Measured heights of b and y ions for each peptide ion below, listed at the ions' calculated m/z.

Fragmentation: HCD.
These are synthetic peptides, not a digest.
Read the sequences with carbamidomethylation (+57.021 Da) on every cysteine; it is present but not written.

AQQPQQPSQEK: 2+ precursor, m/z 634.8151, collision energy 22
147.1128 [30] (y1);
200.1030 [380] (b2);
276.1554 [30] (y2);
328.1616 [619] (b3);
404.2140 [10] (y3);
471.2380 [60] (y8^2+);
535.2673 [440] (y9^2+);
553.2729 [40] (b5);
588.2988 [370] (y5);
599.2966 [30] (y10^2+);
681.3315 [190] (b6);
716.3574 [50] (y6);
844.4159 [20] (y7);
941.4687 [999] (y8);
993.4749 [20] (b9);
1069.5272 [160] (y9);
1122.5175 [20] (b10)

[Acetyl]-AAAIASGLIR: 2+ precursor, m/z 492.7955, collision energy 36
175.1190 [110] (y1);
185.0921 [699] (b2);
256.1292 [759] (b3);
288.2030 [20] (y2);
369.2133 [150] (b4);
401.2871 [20] (y3);
440.2504 [40] (b5);
458.3085 [150] (y4);
545.3406 [380] (y5);
616.3777 [999] (y6);
729.4617 [450] (y7);
800.4988 [100] (y8);
871.5359 [20] (y9)

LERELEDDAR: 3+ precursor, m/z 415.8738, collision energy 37
175.1190 [390] (y1);
181.0951 [10] (y3^2+);
243.1339 [60] (b2);
246.1561 [999] (y2);
264.6425 [20] (b4^2+);
361.1830 [230] (y3);
399.2350 [120] (b3);
443.2193 [20] (b7^2+);
476.2100 [200] (y4);
502.2438 [40] (y8^2+);
528.2776 [220] (b4);
566.7651 [100] (y9^2+);
605.2526 [120] (y5);
641.3617 [80] (b5);
847.3792 [30] (y7)

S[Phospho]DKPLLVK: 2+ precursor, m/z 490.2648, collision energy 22
147.1128 [240] (y1);
246.1812 [100] (y2);
349.2522 [190] (y6^2+);
359.2653 [40] (y3);
406.7657 [260] (y7^2+);
411.1275 [20] (b3);
569.4021 [999] (y5);
697.4971 [40] (y6);
734.3484 [60] (b6);
833.4169 [70] (b7)

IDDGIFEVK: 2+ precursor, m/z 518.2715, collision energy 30
147.1128 [240] (y1);
229.1183 [360] (b2);
246.1812 [190] (y2);
344.1452 [80] (b3);
375.2238 [100] (y3);
401.1667 [110] (b4);
514.2507 [20] (b5);
522.2922 [290] (y4);
635.3763 [50] (y5);
661.3192 [20] (b6);
692.3978 [250] (y6);
807.4247 [719] (y7);
922.4517 [999] (y8)

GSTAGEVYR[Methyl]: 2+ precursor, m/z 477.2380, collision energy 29
145.0608 [30] (b2);
189.1346 [100] (y1);
246.1084 [40] (b3);
317.1456 [20] (b4);
352.1979 [100] (y2);
354.6874 [40] (y6^2+);
405.2112 [20] (y7^2+);
451.2664 [200] (y3);
580.3090 [200] (y4);
637.3304 [999] (y5);
708.3675 [450] (y6);
809.4152 [80] (y7)

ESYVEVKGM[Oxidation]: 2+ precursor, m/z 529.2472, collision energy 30
217.0819 [130] (b2);
223.0747 [60] (y2);
339.6782 [60] (y6^2+);
351.1697 [430] (y3);
380.1452 [120] (b3);
421.2098 [60] (y7^2+);
450.2381 [450] (y4);
579.2807 [999] (y5);
678.3491 [460] (y6);
841.4124 [140] (y7)